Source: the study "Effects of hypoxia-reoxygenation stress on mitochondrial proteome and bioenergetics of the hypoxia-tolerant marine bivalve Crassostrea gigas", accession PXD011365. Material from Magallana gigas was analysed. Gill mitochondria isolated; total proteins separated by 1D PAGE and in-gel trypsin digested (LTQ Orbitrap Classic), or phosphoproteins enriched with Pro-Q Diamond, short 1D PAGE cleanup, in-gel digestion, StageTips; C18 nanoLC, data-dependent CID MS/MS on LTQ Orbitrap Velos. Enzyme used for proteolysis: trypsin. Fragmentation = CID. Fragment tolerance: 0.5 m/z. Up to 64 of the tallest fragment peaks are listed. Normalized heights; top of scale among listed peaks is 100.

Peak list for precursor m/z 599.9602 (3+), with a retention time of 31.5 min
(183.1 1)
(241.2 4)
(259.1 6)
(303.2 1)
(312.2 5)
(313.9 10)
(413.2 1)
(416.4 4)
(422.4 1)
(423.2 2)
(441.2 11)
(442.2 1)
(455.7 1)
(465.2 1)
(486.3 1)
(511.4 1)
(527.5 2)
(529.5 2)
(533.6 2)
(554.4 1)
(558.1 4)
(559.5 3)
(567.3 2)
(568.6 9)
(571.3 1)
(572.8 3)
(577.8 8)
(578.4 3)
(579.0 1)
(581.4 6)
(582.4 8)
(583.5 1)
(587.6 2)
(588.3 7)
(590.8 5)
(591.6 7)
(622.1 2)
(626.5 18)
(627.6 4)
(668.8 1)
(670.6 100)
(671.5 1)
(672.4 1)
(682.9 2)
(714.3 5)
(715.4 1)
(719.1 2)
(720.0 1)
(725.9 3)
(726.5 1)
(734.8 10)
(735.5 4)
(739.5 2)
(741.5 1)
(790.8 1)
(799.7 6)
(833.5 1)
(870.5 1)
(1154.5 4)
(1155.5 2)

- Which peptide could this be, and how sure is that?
  EAEEPKPM[Oxidation]EDPIIQR (prob. 0.99)

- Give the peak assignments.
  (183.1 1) n/a
(241.2 4) n/a
(259.1 6) n/a
(303.2 1) n/a
(312.2 5) b3-H2O
(313.9 10) y5++
(413.2 1) n/a
(416.4 4) y3
(422.4 1) n/a
(423.2 2) n/a
(441.2 11) b4-H2O
(442.2 1) b4-H2O isotope
(455.7 1) n/a
(465.2 1) n/a
(486.3 1) n/a
(511.4 1) n/a
(527.5 2) n/a
(529.5 2) n/a
(533.6 2) y13+++
(554.4 1) n/a
(558.1 4) y9++
(559.5 3) n/a
(567.3 2) n/a
(568.6 9) n/a
(571.3 1) n/a
(572.8 3) n/a
(577.8 8) b10-H2O++
(578.4 3) n/a
(579.0 1) n/a
(581.4 6) n/a
(582.4 8) n/a
(583.5 1) n/a
(587.6 2) n/a
(588.3 7) n/a
(590.8 5) n/a
(591.6 7) n/a
(622.1 2) n/a
(626.5 18) y5 or b11-H2O++
(627.6 4) n/a
(668.8 1) n/a
(670.6 100) y11++
(671.5 1) n/a
(672.4 1) n/a
(682.9 2) n/a
(714.3 5) n/a
(715.4 1) n/a
(719.1 2) n/a
(720.0 1) n/a
(725.9 3) y12-H2O++
(726.5 1) n/a
(734.8 10) y12++
(735.5 4) n/a
(739.5 2) b13-H2O++
(741.5 1) n/a
(790.8 1) n/a
(799.7 6) y13++
(833.5 1) n/a
(870.5 1) n/a
(1154.5 4) b10-H2O
(1155.5 2) b10-H2O isotope

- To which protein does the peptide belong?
  NADP-dependent oxidoreductase domain-containing protein (A0A8W8LTP2), residues 229 to 243; number of other genes with the same peptide: 4.

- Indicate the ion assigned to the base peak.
  Ion: y11++. m/z: 670.6. Corresponds to the last 11 residues (PKPMEDPIIQR), charge 2+.

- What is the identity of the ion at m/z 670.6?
  Identity of m/z 670.6: y11++ - the last 11 residues (PKPMEDPIIQR), charge 2+.

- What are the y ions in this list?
  y3, y5, y9, y11, y12 and y13.